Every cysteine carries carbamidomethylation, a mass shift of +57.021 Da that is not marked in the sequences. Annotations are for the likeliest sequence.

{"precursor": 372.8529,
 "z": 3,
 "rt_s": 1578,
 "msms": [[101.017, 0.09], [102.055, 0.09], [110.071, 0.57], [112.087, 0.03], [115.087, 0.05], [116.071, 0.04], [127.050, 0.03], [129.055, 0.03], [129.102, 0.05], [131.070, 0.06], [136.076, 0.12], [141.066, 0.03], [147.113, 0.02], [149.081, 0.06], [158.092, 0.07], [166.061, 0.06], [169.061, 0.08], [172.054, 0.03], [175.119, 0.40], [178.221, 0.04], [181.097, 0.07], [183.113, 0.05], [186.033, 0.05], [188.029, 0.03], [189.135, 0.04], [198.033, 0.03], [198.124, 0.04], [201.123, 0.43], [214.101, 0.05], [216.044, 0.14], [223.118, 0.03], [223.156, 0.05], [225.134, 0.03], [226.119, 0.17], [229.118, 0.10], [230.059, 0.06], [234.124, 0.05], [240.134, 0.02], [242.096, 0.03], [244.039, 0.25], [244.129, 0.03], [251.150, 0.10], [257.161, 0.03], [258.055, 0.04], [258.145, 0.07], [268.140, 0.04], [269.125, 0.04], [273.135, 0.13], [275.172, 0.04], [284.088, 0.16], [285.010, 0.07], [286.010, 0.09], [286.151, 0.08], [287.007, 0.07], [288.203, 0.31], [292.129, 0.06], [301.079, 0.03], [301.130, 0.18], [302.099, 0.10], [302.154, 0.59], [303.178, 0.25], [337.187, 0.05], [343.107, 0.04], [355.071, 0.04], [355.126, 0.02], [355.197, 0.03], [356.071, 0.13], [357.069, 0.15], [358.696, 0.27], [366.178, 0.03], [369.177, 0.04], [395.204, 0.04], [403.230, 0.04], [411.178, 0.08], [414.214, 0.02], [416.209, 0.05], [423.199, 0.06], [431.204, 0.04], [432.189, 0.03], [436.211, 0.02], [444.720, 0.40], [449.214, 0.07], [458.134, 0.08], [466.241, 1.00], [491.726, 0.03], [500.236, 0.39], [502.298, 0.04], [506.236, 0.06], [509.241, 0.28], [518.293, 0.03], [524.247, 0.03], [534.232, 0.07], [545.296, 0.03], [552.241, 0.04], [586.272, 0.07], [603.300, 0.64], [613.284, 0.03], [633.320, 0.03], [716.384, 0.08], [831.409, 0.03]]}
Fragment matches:
ion	m/z
y1 +R	175.119
y2 +Q	303.178
y3 +Y	466.241
y4 +H	603.300
y4++	302.154
y5 +I	716.384
y5++	358.696
y6 +D	831.409
y6++	416.209
y7++ +G	444.720
y8++ +E	509.241
b2 +VE	229.118
y1-NH3	158.092
y2-NH3	286.151
y3-NH3	449.214
y4-NH3	586.272
y7-NH3++	436.211
y8-H2O++	500.236
a2	201.123
a3	258.145
internal IH-CO	223.156
internal IH	251.150
internal HY-CO	273.135
internal EGD-H2O	284.088
internal YQ	292.129
internal HY	301.130
internal EGD	302.099
internal DIH	366.178
internal IHY	414.214
internal GDIH	423.199
imm. E	102.055
imm. H	110.071
imm. R-NH3	112.087
imm. Y	136.076
Interpretation: VEGDIHYQR (near certain)
PTMs: none | Formula: C48H73N15O16 | Theoretical neutral mass: 1115.5360 Da | Error: +0.8 ppm | Share of listed intensity explained: 65% | Backbone bonds with an ion: 8 of 8 | Peptide ends: one end was not made by the enzyme | Order taken from the database: none

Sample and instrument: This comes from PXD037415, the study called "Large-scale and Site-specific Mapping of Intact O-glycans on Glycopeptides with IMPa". Organisms in this study: Homo sapiens and Mus musculus. Digestion enzyme: trypsin. Measured on Orbitrap Fusion Lumos (HCD).